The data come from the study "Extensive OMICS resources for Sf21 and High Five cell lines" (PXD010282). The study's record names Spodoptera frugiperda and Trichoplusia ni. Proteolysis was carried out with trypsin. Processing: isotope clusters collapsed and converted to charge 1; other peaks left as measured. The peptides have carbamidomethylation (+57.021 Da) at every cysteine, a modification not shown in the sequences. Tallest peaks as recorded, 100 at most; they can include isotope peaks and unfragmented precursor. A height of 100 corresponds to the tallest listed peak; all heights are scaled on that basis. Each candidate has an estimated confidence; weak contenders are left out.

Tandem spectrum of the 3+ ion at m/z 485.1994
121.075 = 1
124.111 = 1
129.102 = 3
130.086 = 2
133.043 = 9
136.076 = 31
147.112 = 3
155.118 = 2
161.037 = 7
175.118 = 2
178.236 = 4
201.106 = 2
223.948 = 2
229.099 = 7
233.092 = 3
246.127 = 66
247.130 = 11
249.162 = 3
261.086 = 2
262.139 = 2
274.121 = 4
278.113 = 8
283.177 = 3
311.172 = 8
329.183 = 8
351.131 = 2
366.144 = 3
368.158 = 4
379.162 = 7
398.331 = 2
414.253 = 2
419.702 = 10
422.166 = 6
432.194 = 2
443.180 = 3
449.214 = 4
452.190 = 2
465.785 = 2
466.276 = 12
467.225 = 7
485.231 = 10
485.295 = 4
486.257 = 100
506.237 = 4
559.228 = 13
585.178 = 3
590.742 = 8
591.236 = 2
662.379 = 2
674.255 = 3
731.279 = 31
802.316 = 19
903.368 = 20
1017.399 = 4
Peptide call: CIYNTAGDHCDK
Match probability: 0.99
PTMs: only the fixed ones
Mass error: +0.1 ppm
Backbone bonds with an ion: 10 of 11
Protein match: Laminin subunit gamma-1 (LOC113499965, A0A7E5W6Z5)
Species: Trichoplusia ni
Neutral mass: 1452.576 Da
Ion assignments:
ion	m/z
a2	246.127
y6	731.279
Y immonium	136.076
y8	903.368
y7	802.316
y4	559.228
a2 iso1	247.130
a1	133.043
y10++	590.742
int YN	278.113
int YNT	379.162
y3	422.166
b2	274.121
y9	1017.399
y6++	366.144
y5	674.255
y1	147.112
y8-H2O++	443.180
y1-H2O	129.102
y2	262.139
y8++	452.190
y1-NH3	130.086